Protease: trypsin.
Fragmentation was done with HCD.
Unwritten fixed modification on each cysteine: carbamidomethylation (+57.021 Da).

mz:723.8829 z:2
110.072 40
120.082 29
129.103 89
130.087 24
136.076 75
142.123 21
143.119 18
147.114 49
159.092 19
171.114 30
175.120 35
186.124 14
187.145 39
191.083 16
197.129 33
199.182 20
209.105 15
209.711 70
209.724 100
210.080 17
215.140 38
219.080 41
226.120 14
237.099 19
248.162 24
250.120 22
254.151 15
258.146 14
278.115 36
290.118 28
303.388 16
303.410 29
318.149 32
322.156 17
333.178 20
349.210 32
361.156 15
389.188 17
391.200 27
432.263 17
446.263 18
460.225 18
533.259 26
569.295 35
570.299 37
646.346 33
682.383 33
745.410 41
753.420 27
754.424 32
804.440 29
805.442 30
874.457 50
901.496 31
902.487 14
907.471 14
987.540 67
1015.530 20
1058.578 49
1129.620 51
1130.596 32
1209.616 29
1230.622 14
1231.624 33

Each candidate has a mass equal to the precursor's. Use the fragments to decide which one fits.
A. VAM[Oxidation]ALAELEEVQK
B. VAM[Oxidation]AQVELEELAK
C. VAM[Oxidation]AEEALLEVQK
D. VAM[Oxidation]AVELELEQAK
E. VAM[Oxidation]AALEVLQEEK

Answer: E

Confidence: confident, 99%
Identified fragments: y1 147.114, y4 533.259, y5 646.346, y6 745.410, y7 874.457, y8 987.540, y9 1058.578, y10 1129.620, b2 171.114, b3 318.149, b4 389.188, b5 460.225, y1-H2O 129.103, y1-NH3 130.087, y2-H2O 258.146, b3-CH4SO 254.151, a2 143.119, int. AM[Oxidation]A 290.118, int. AM[Oxidation]AA 361.156